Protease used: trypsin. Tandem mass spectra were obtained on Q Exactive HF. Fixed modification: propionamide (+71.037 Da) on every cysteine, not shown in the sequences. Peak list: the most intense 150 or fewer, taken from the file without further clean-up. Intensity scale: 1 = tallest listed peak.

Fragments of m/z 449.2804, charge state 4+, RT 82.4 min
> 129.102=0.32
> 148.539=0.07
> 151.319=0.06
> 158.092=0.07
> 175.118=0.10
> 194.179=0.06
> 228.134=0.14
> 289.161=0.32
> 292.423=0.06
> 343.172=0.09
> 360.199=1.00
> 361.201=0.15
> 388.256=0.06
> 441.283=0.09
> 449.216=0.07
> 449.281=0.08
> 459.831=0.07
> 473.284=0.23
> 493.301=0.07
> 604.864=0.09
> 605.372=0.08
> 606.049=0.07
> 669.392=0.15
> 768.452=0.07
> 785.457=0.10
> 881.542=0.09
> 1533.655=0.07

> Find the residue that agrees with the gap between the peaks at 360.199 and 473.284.
Delta = 113.085; match: leucine or isoleucine (L/I) (residue mass 113.084).

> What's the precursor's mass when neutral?
1793.092 Da, i.e. (m/z − 1.00728) × 4.

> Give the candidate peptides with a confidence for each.
LNAKEIVLKAQILAGGR
Confidence in the match: almost certain

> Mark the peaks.
175.118 → y(1) +R
289.161 → y(3) +GG
360.199 → y(4) +A
473.284 → y(5) +L
785.457 → y(8) +AQI
228.134 → b(2) +LN
669.392 → b(6)
768.452 → b(7) +V
881.542 → b(8) +L
441.283 → b(8)^2+
604.864 → b(11)^2+ +KAQ
158.092 → y(1)-NH3
343.172 → y(4)-NH3
449.281 → precursor^4+
361.201 → y(4) isotope

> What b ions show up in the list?
b2, b6, b7, b8 and b11.

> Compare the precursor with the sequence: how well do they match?
Theory gives m/z 449.2795; the error is then +2.1 ppm.